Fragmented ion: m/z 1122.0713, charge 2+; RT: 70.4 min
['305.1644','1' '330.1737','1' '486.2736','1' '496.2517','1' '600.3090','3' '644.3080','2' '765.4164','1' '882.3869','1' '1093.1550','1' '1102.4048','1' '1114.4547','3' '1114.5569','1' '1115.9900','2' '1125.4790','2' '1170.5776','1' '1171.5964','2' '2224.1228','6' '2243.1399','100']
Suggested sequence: SNKGVNPIFPTYGSEFSISAK, 60%
Assignments: b3 330.1737, b5 486.2736, b6 600.3090, precursor 2243.1399

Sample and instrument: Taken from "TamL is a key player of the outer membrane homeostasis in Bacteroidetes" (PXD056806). organism=Flavobacterium johnsoniae. Sample conditions: medium: CYE medium. Digestion: trypsin. Instrument for these spectra: timsTOF Pro.